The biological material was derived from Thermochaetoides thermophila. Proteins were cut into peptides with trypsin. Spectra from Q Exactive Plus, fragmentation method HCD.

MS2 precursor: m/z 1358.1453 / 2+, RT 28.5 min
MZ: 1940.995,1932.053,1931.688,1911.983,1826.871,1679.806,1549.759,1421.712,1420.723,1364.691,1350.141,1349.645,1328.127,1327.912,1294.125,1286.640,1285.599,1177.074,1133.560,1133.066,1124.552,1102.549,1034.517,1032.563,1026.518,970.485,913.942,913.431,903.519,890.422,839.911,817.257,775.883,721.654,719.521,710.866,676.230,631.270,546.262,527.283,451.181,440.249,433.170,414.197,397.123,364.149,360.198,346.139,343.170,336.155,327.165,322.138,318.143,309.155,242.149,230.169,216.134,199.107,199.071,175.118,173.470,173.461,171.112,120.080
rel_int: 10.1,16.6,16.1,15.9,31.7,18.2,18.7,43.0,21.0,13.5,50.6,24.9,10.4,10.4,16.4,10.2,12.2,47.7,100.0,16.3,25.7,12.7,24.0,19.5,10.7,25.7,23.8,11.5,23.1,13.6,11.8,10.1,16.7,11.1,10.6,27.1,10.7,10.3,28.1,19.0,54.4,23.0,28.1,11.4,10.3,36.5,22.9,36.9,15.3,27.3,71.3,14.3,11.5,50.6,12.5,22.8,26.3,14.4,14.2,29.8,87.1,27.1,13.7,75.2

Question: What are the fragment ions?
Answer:
* 175.118 = y1 +R
* 360.198 = y3 +NA
* 546.262 = y5 +GE
* 903.519 = y6 +K(tmt)
* 1032.563 = y7 +E
* 1420.723 = y11
* 710.866 = y11 2+
* 1549.759 = y12 +E
* 839.911 = y13 2+ +E
* 913.431 = y14 2+ +F
* 1133.066 = y18 2+
* 364.149 = b3 +(ac)-SSF
* 451.181 = b4 +S
* 890.422 = b8
* 343.170 = y3-NH3
* 1124.552 = y18-NH3 2+
* 199.071 = b2-H2O
* 346.139 = b3-H2O
* 433.170 = b4-H2O
* 631.270 = b6-H2O
* 336.155 = a3
* 1349.645 = prec-NH3 2+
* 309.155 = internal PTQ-H2O
* 322.138 = internal SFS
* 327.165 = internal PTQ
* 414.197 = internal SPTQ
* 440.249 = internal PTQI
* 120.080 = F immonium
* 230.169 = cleaved tag
* 1350.141 = prec-NH3 2+ iso1

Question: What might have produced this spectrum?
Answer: (ac)-SSFSPTQIFEEGTTEEK(tmt)GENAR
Assignment confidence: 99%

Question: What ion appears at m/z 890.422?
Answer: Ion: b8. m/z: 890.422. Corresponds to the first 8 residues (SSFSPTQI), charge 1+.

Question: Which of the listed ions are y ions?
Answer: y1, y3, y5, y6, y7, y11, y12, y13, y14 and y18.

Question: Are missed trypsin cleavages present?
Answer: No cut occurred after K17, so the count is 1.